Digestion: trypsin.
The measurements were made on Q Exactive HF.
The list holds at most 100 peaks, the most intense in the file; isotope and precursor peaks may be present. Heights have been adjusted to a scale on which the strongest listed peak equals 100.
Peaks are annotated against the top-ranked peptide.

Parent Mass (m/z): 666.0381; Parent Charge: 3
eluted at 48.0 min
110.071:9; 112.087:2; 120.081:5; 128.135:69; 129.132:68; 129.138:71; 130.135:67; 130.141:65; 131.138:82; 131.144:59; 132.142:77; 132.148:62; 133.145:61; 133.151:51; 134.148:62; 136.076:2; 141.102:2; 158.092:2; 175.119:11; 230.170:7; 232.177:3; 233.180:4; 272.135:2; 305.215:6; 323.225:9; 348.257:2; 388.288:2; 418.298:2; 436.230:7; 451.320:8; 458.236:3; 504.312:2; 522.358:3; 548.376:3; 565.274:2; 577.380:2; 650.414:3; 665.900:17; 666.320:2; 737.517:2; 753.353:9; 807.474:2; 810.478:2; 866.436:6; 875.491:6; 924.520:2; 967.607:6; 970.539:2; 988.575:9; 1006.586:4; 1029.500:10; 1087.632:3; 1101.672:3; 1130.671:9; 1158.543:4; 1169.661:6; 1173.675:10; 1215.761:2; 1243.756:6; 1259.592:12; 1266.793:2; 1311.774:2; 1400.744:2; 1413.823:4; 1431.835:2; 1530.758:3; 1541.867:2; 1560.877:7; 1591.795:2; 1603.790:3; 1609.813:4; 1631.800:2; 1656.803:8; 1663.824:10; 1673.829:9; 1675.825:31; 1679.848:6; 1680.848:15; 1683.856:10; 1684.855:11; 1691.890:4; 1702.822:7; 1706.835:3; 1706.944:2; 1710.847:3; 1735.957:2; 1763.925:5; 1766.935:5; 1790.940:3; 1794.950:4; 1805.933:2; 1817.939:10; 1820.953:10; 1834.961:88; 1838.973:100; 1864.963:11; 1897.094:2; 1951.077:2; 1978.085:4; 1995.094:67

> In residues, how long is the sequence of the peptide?
11 residues in total.

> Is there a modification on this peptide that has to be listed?
Yes, the peptide is modified: a TMTpro tag on the N-terminus and a TMTpro tag on K1.

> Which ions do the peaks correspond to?
imm R-NH3 112.087, imm F 120.081, tag reporter 128.135, tag reporter 129.132, tag reporter 129.138, tag reporter 130.135, tag reporter 130.141, tag reporter 131.138, tag reporter 131.144, tag reporter 132.142, tag reporter 132.148, tag reporter 133.145, tag reporter 133.151, tag reporter 134.148, imm Y 136.076, y1-NH3 158.092, y1 175.119, y2-NH3 272.135, intact tag 305.215, y3 436.230, y4 565.274, b1 737.517, y6 753.353, y7 866.436, b3 967.607, y8 1029.500, b4 1130.671, y9 1158.543, a5 1215.761, b5 1243.756, y10 1259.592, b7-H2O 1413.823, b7 1431.835, b8 1560.877

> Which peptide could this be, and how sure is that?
{"[TMTpro]-K[TMTpro]TEYISTEFNR": 0.99}

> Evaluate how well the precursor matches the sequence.
From the calculated m/z, 666.0380, an error of +0.1 ppm follows.